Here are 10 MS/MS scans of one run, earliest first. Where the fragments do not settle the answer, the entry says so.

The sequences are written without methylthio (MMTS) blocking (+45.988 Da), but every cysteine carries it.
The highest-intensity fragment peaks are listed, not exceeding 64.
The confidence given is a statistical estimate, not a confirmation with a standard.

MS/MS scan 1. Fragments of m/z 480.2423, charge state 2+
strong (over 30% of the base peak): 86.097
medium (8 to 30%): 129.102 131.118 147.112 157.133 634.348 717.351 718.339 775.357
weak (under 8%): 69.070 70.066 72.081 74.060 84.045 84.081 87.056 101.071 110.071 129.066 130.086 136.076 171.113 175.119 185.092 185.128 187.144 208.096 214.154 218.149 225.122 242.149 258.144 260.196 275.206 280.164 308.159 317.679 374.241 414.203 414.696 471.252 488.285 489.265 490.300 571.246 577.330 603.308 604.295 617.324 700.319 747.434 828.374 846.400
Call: IQN[+0.9840]DNNLK
P(correct): 70%
Also possible: IQNDN[+0.9840]NLK, probability 25%
Ion assignments (first sequence):
84.045	immonium Q-NH3
84.081	immonium K-NH3
86.097	immonium L/I
87.056	immonium N
101.071	immonium Q
129.102	y1-H2O
130.086	y1-NH3
147.112	y1
214.154	a2
225.122	b2-NH3
242.149	b2
260.196	y2
374.241	y3
414.696	y7-H2O²⁺
471.252	y4-NH3
488.285	y4
603.308	y5
700.319	y6-H2O
718.339	y6
828.374	y7-H2O
846.400	y7

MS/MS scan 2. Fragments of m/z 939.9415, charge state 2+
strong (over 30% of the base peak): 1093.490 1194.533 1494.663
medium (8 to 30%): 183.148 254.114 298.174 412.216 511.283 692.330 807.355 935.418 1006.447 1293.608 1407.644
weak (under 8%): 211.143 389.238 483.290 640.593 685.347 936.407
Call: SSPLSNVTSAQN[+0.9840]SSSQQR
P(correct): 95%
Also possible: none
Ion assignments:
183.148	int PL-CO
211.143	int PL
254.114	b3-H2O
298.174	int SPL
412.216	int PLSN
511.283	int PLSNV
685.347	b7
692.330	y6
807.355	y7
935.418	y8
1006.447	y9
1093.490	y10
1194.533	y11
1293.608	y12
1407.644	y13
1494.663	y14

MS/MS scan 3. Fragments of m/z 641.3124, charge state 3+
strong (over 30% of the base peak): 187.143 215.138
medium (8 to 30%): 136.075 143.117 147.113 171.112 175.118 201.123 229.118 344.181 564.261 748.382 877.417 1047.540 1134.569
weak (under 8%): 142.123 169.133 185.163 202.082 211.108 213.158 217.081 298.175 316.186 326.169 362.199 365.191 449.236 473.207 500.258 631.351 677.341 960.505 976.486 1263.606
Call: AVSNTPVEM[+15.9949]VEALDSSQK as its M+1 isotope
P(correct): 98%
Also possible: none
Ion assignments:
143.117	a2
147.113	y1
171.112	b2
298.175	int TPV
326.169	int PVE
362.199	y3
449.236	y4
473.207	int PVEM[+15.9949]
564.261	y5
677.341	y6
748.382	y7
877.417	y8
976.486	y9

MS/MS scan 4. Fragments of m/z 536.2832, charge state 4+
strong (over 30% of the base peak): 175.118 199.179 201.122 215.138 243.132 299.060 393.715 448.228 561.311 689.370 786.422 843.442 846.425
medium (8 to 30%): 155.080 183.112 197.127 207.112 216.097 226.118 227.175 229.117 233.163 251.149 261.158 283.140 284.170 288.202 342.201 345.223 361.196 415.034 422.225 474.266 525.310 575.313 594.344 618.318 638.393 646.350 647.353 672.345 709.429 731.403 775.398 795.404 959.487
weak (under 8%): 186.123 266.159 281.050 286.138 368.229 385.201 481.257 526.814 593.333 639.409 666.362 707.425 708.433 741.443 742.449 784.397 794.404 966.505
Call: no reliable match

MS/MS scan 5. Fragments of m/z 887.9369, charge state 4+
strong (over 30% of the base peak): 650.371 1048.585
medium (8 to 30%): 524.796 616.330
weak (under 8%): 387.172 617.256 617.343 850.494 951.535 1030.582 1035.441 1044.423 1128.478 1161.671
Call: TYHQSPFMDQYKEEDSTVSILPTSLPQIHR as its M+1 isotope
P(correct): 60%
Also possible: none
Ion assignments:
524.796	y9²⁺
650.371	y5
850.494	y7
951.535	y8
1030.582	y9-H2O
1044.423	b17²⁺
1048.585	y9
1128.478	b19-H2O²⁺
1161.671	y10

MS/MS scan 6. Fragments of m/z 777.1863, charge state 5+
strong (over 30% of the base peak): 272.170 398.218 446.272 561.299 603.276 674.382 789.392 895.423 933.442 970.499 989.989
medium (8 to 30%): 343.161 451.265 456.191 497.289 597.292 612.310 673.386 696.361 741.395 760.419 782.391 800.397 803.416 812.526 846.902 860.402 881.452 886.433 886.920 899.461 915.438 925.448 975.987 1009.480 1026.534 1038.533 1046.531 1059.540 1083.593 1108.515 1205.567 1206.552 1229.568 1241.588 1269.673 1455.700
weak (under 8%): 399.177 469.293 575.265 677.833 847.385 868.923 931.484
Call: LFHVDTSVALWTHNDELLPDWGFQQQEIN[+0.9840]GNKK as its M+1 isotope
P(correct): 90%
Also possible: none
Ion assignments:
398.218	b3
446.272	y4
456.191	int PDWG
469.293	a4
497.289	b4
561.299	y5
597.292	y15³⁺
612.310	b5
674.382	y6
696.361	y12²⁺
782.391	b7-H2O
789.392	y13²⁺
800.397	b7
803.416	y7
846.902	y14²⁺
860.402	b15-NH3²⁺
868.923	b15²⁺
881.452	b8-H2O
886.433	y15-H2O²⁺
886.920	y15-NH3²⁺
895.423	y15²⁺
899.461	b8
931.484	y8
933.442	b16²⁺
970.499	b9
989.989	b17²⁺
1046.531	b18²⁺
1059.540	y9
1083.593	b10
1269.673	b11

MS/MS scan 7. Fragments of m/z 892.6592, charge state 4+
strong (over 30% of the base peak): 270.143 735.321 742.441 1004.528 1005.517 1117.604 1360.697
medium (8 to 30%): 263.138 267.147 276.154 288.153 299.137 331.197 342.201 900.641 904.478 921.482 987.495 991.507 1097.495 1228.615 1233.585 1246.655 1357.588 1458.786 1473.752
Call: STVYYFNHNDM[+15.9949]NSLECLLNELTEQEKLEK as its M+1 isotope
P(correct): 80%
Also possible: none
Ion assignments:
263.138	int VY
270.143	b3-H2O
276.154	y2
288.153	b3
987.495	y8-NH3
1004.528	y8
1117.604	y9
1246.655	y10
1360.697	y11
1473.752	y12

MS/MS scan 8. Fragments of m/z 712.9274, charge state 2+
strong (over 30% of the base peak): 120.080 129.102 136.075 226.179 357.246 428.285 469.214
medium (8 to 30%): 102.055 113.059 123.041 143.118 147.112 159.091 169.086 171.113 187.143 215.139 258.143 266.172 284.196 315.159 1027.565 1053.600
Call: GLILNWLWAPLK as its M+1 isotope
P(correct): 99%
Also possible: none
Ion assignments:
129.102	y1-H2O
143.118	a2
147.112	y1
159.091	immonium W
171.113	b2
284.196	b3
357.246	y3
428.285	y4
1027.565	y8

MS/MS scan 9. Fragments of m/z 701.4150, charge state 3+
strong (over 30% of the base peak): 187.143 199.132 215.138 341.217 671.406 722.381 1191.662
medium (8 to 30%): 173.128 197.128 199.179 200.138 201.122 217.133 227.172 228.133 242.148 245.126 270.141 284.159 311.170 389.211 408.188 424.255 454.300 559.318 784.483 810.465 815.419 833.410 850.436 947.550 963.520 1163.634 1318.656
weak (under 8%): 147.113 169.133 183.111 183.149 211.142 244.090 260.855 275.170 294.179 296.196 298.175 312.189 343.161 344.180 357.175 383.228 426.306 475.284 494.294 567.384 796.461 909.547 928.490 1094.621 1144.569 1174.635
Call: VTSILPLTLSLLQYGLNQK as its M+1 isotope
P(correct): 99%
Also possible: none
Ion assignments:
147.113	y1
173.128	a2
183.111	b2-H2O
201.122	b2
270.141	b3-H2O
275.170	y2
294.179	int PLT-H2O
312.189	int PLT
383.228	b4-H2O
389.211	y3
559.318	y5
722.381	y6
833.410	y7-NH3
850.436	y7
963.520	y8
1163.634	y10

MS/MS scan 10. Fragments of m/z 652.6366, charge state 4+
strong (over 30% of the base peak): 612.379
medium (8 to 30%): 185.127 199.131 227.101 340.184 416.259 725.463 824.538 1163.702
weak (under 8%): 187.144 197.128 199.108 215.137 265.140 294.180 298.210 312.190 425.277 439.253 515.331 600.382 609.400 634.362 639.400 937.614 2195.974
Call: AIIPTLITLSQYEPELVLPVLQR as its M+1 isotope
P(correct): 90%
Also possible: none
Ion assignments:
185.127	b2
187.144	int TL-CO
197.128	int PV
199.108	int PT
215.137	int TL
227.101	int EP
294.180	int IPT-H2O
298.210	b3
312.190	int IPT
340.184	int PEL
416.259	y3
425.277	int IIPT
439.253	int PELV
515.331	y4
609.400	b6
612.379	y5
639.400	int PTLITL
725.463	y6
824.538	y7
937.614	y8
1163.702	y10

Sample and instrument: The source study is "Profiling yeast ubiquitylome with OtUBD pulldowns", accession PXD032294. The sample under study is from Saccharomyces cerevisiae. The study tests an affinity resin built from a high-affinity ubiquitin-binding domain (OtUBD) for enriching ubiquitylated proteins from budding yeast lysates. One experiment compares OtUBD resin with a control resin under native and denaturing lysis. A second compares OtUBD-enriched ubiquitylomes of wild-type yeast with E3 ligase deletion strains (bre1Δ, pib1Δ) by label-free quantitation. Proteins were subjected to digestion with trypsin. The spectra were recorded on Q Exactive.